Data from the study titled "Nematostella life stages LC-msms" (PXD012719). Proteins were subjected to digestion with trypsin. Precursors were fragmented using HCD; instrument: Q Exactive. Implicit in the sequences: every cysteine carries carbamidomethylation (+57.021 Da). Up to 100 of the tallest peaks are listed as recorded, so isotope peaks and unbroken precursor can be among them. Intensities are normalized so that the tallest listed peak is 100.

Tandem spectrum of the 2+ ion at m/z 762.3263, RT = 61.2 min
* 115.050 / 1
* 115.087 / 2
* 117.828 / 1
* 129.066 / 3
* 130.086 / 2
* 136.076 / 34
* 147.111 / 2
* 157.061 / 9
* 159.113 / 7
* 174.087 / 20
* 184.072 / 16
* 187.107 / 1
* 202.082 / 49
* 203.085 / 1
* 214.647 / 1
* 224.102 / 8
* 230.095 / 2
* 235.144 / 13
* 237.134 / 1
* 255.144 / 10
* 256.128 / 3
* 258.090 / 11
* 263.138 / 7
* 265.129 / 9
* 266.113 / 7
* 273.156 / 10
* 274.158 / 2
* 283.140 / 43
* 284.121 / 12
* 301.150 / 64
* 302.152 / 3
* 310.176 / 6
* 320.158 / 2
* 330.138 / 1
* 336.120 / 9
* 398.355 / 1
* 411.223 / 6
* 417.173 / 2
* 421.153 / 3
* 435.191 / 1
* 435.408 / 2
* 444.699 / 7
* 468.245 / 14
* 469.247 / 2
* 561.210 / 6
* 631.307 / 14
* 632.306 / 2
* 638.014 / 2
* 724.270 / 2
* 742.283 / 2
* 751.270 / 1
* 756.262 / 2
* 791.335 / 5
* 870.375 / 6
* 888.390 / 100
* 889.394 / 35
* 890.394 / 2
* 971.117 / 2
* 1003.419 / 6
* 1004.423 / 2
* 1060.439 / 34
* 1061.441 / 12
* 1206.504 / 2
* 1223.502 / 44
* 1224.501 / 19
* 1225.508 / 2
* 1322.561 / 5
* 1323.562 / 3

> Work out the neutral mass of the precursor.
The value is 1522.638 Da, the product of (m/z − 1.00728) and 2.

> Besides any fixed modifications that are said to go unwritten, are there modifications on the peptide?
No, nothing to report.

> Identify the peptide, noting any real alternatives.
* NSVYGDPCYGTYK (confidence 0.99)

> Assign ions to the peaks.
130.086,y(1)-17
136.076,Y immonium
147.111,y(1)
159.113,internal SV-28
174.087,a(2)
184.072,b(2)-18
187.107,internal SV
202.082,b(2)
203.085,b(2) M+1
230.095,internal PC-28
235.144,internal VY-28
258.090,internal PC
263.138,internal VY
273.156,a(3)
274.158,a(3) M+1
283.140,b(3)-18
284.121,b(3)-17
301.150,b(3)
302.152,b(3) M+1
310.176,y(2)
320.158,internal VYG
336.120,internal YGD
411.223,y(3)
421.153,internal PCY
444.699,y(7)^2+
468.245,y(4)
469.247,y(4) M+1
631.307,y(5)
632.306,y(5) M+1
742.283,internal PCYGTY
791.335,y(6)
870.375,y(7)-18
888.390,y(7)
889.394,y(7) M+1
890.394,y(7) M+2
1003.419,y(8)
1004.423,y(8) M+1
1060.439,y(9)
1061.441,y(9) M+1
1223.502,y(10)
1224.501,y(10) M+1
1225.508,y(10) M+2
1322.561,y(11)
1323.562,y(11) M+1

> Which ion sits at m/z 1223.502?
You are looking at y(10) at m/z 1223.502, which corresponds to the last 10 residues (YGDPCYGTYK), charge 1+.

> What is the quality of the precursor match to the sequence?
The calculated m/z equals 762.3272; accordingly, the error equals -1.2 ppm.

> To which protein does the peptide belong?
SUEL-type lectin domain-containing protein (NEMVEDRAFT_v1g142158, A7T1R6), residues 86 to 98 (shared; other genes: 14).

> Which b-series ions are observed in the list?
b2 and b3.